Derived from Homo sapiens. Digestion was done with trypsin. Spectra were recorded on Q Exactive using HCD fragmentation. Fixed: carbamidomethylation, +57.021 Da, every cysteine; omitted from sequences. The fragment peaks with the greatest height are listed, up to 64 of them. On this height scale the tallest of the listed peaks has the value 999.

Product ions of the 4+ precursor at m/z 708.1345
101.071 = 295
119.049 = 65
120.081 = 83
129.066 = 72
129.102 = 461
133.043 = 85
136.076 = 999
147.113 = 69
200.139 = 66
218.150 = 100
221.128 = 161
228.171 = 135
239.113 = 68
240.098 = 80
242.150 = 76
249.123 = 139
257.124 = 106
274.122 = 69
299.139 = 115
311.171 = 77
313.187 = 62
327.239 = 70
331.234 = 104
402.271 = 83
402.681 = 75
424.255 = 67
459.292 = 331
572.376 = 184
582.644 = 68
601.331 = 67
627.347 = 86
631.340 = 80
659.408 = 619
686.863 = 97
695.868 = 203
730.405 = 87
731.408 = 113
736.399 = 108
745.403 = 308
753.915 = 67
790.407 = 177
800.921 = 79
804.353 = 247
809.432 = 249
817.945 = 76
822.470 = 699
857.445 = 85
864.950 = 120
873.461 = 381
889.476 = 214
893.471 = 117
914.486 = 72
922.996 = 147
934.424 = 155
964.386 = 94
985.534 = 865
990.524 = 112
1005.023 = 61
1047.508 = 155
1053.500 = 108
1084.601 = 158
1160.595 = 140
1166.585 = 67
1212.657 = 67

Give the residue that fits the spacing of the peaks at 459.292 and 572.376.
Difference 113.084, in line with leucine or isoleucine (L/I) (residue mass 113.084).

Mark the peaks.
147.113 y1, 218.150 y2, 331.234 y3, 402.271 y4, 459.292 y5, 572.376 y6, 659.408 y7, 822.470 y8, 985.534 y9, 1084.601 y10, 1212.657 y11, 228.171 b2, 327.239 b3, 627.347 b6, 790.407 b7, 889.476 b8, 990.524 b9, 695.868 b13 2+, 745.403 b14 2+, 809.432 b15 2+, 873.461 b16 2+, 582.644 b16 3+, 922.996 b17 2+, 129.102 y1-H2O, 200.139 y2-H2O, 686.863 b13-H2O 2+, 736.399 b14-H2O 2+, 800.921 b15-NH3 2+, 864.950 b16-NH3 2+, 914.486 b17-NH3 2+, 129.066 int(GA), 242.150 int(IGA), 257.124 int(QQ), 313.187 int(GALA), 101.071 imm(Q), 136.076 imm(Y)

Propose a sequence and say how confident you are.
VKVGNEYVTKGQSVQQVYYSIGALAK, 0.99
Probably co-isolated: GFLTERDDILCPDCGKDI [z=3] - 804.353 y7, 934.424 b8, 964.386 y8, 1047.508 b9, 1160.595 b10